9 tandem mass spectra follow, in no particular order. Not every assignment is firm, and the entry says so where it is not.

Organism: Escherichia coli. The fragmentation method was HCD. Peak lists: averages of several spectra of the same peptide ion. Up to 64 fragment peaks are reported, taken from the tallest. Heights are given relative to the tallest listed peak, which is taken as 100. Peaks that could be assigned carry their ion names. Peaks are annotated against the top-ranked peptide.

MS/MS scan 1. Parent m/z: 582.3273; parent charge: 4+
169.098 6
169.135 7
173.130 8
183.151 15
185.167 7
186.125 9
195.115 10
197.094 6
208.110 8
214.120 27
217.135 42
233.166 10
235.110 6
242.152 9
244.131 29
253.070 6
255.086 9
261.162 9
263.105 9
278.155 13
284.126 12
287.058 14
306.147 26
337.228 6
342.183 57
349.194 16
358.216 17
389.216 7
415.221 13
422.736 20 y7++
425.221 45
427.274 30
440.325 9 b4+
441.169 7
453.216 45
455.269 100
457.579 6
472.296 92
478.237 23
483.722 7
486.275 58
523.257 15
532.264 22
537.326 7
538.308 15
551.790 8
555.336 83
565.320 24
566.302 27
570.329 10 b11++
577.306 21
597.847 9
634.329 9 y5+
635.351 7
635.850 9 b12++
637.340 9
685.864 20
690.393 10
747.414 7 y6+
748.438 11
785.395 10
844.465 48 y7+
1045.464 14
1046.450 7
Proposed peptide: KVLVN(deam)DKGGNLMVLPLDQMLK
Est. probability: 0.50
Runners-up: KVLVNDKGGN(deam)LMVLPLDQMLK - 0.40
Localization is not certain.

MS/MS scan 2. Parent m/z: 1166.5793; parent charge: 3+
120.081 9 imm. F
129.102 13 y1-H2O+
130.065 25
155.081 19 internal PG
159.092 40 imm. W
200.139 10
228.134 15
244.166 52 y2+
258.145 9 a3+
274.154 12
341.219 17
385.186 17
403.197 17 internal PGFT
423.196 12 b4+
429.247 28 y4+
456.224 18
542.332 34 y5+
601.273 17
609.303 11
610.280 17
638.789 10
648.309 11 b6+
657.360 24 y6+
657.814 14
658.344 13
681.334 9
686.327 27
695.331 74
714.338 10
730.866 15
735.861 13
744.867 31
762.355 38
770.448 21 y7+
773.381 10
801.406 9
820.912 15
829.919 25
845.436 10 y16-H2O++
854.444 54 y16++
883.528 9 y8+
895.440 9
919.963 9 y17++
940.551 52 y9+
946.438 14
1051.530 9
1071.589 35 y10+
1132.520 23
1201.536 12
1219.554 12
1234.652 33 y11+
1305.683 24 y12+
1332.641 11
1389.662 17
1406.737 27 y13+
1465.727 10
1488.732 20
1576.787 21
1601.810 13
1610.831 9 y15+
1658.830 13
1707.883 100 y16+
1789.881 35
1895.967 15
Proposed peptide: LGDHPQN(deam)PSWSLGVLGMPGFTAYMGLLDIGQPK
Est. probability: 0.99
Molecular formula: C159H241N39O46S2

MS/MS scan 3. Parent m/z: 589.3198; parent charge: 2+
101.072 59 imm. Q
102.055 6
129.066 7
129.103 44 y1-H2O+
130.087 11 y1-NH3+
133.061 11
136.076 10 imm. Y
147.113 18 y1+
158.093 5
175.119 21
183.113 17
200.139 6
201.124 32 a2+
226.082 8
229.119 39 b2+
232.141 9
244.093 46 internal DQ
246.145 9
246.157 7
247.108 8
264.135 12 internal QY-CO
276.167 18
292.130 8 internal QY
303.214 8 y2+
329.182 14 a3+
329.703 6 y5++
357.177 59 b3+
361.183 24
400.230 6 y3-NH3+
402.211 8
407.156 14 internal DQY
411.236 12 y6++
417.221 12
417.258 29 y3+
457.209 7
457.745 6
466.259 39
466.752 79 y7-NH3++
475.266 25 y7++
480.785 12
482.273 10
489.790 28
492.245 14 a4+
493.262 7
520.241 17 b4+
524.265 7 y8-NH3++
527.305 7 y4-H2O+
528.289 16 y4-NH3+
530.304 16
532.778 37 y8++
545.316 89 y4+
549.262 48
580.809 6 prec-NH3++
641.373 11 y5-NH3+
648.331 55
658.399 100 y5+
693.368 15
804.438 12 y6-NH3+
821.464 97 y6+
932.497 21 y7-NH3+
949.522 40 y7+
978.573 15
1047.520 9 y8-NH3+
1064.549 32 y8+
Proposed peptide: LDQYIQNRK
Est. probability: 0.99
Molecular formula: C51H84N16O16

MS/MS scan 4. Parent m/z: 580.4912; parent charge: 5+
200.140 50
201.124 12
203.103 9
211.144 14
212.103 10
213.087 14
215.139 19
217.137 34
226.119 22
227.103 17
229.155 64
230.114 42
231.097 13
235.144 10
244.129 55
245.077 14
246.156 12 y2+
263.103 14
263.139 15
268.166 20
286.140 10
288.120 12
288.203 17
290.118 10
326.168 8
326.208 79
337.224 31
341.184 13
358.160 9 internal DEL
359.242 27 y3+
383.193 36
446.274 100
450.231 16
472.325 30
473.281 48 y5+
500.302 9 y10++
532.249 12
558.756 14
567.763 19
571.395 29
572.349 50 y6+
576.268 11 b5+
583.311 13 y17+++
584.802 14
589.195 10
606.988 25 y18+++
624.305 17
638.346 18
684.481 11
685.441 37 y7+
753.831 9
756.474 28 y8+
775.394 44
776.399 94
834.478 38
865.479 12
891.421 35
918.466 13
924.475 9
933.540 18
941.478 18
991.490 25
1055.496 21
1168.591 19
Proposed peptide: LAFDEFDELAGDRAYADDKAIVGGIAR
Est. probability: 0.90
Molecular formula: C128H196N34O43

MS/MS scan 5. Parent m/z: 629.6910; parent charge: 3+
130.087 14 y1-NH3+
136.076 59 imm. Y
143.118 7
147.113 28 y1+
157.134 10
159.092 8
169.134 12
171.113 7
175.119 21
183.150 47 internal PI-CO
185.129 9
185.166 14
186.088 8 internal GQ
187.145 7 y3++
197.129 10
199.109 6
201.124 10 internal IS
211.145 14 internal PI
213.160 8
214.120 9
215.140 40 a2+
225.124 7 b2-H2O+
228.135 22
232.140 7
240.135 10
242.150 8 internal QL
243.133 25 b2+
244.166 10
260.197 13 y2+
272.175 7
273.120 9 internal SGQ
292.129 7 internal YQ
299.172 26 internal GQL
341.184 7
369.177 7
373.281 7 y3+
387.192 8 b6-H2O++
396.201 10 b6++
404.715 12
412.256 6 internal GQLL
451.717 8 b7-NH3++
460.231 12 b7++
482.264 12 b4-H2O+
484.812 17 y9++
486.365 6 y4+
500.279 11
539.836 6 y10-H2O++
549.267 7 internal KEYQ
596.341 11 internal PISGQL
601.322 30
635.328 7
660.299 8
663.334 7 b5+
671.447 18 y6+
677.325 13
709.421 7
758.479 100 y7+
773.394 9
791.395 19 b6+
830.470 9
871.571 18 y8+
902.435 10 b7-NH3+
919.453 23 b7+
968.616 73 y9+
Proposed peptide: LEKEYQQPISGQLLLK
Est. probability: 0.99
Molecular formula: C86H143N21O26

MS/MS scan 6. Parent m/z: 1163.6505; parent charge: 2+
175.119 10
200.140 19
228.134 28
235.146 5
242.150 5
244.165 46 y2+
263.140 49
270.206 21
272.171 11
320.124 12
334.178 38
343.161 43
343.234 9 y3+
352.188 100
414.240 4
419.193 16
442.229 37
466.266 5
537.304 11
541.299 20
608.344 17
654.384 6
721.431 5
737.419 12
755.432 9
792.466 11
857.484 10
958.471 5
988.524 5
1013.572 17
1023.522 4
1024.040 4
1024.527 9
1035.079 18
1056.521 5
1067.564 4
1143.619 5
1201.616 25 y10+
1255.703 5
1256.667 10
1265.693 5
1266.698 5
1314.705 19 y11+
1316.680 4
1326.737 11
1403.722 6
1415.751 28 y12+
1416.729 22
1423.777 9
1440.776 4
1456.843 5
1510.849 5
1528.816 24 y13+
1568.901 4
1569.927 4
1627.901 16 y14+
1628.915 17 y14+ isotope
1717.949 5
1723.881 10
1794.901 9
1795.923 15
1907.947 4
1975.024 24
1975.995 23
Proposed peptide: KKN(deam)IDVVLTIC(cam)DLLDEIVPK
Est. probability: 0.90
Molecular formula: C104H180N24O33S

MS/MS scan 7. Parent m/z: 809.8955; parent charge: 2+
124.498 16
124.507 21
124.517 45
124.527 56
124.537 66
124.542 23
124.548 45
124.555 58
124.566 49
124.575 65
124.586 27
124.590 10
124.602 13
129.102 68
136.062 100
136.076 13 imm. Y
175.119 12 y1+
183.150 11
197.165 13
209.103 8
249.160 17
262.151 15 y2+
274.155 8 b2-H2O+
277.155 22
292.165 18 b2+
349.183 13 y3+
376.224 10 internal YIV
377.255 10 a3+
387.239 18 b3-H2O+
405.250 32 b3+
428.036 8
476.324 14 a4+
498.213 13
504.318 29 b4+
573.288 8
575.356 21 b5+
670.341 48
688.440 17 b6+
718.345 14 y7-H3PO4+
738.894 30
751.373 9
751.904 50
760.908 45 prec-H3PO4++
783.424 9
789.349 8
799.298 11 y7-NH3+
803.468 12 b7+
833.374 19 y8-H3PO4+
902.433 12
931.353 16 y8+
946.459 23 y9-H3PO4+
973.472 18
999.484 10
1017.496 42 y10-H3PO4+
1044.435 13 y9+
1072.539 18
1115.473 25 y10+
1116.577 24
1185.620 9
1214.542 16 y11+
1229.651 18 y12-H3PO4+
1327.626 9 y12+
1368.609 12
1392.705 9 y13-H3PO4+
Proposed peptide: KYIVALDQGTT(ph)SSR
Est. probability: 0.50
Runners-up: KYIVALDQGT(ph)TSSR - 0.35; KYIVALDQGTTS(ph)SR - 0.05
Localization is not certain.

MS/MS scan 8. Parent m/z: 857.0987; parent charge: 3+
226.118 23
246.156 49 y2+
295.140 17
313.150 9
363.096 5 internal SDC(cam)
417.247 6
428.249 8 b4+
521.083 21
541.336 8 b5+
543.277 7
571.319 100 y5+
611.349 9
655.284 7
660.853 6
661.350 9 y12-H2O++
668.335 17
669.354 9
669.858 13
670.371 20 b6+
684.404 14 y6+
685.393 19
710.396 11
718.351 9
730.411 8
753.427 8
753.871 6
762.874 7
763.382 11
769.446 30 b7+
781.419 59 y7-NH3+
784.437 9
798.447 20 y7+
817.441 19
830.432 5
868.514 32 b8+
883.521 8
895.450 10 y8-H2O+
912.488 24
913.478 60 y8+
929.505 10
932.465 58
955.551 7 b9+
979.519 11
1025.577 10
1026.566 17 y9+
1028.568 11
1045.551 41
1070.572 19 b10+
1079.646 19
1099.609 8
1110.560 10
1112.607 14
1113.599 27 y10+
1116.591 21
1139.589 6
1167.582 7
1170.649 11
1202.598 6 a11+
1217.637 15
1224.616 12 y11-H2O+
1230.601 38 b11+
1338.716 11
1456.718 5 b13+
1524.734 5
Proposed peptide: KGEILEVVSDC(cam)PQ(deam)SIN(deam)NIPLDAR
Est. probability: 0.95
Molecular formula: C109H181N29O40S

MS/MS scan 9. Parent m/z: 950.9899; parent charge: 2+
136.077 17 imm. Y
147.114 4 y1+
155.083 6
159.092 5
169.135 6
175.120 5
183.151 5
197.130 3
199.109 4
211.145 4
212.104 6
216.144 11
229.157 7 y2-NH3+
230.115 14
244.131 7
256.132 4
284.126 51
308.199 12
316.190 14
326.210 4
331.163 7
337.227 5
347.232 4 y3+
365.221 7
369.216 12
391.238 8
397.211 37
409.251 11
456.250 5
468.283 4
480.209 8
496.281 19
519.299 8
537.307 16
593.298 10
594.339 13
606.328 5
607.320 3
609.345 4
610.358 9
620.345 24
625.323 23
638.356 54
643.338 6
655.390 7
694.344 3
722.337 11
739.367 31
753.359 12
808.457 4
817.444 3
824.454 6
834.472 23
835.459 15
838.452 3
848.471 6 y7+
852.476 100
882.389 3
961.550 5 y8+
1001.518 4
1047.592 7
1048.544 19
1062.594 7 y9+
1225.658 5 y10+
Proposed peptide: LEAYGAAYTLQEMLTVK
Est. probability: 0.90
Molecular formula: C86H137N19O27S